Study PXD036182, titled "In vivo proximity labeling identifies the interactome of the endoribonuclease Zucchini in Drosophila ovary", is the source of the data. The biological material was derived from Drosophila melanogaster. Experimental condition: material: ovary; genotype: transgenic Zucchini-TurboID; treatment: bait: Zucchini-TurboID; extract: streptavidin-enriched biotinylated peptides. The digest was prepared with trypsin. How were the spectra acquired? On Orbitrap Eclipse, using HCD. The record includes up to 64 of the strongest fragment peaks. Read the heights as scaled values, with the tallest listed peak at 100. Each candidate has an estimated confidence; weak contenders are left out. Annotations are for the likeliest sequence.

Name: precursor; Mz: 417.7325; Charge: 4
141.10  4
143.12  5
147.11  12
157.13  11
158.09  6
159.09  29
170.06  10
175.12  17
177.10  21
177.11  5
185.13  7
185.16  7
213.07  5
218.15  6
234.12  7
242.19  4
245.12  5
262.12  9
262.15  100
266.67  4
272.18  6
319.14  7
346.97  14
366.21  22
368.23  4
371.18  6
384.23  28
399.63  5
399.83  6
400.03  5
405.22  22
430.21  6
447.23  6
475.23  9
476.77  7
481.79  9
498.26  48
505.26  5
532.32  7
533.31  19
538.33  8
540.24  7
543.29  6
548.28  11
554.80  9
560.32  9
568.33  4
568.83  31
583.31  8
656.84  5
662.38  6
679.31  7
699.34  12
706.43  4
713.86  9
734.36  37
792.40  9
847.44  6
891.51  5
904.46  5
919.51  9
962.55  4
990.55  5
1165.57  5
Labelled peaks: [(262.15, "y(2)"), (498.26, "y(7)^2"), (159.09, "imm W"), (405.22, "y(6)^2"), (175.12, "y(1)"), (548.28, "internal-LRYD"), (554.80, "y(8)^2"), (560.32, "b(5)"), (262.12, "internal-NF"), (713.86, "y(11)^2"), (792.40, "y(6)-NH3"), (583.31, "y(9)^2"), (234.12, "internal-NF-CO"), (319.14, "internal-NFG"), (679.31, "y(5)-NH3"), (532.32, "a(5)"), (540.24, "y(4)"), (158.09, "y(1)-NH3"), (543.29, "b(5)-NH3"), (447.23, "internal-KNFG"), (245.12, "y(2)-NH3"), (656.84, "y(10)^2"), (242.19, "b(2)")]
Candidates: {"IKNFGIWLRYDSR": "99%"}
Modified residues: none
Precursor error: +3.9 ppm
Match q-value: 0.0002
From protein: Large ribosomal subunit protein eL20 (RpL18A, P41093)
Position in protein: 75-87
Organism: Drosophila melanogaster
Residues the ladder does not order: I1-K2, L8-R9, Y10-D11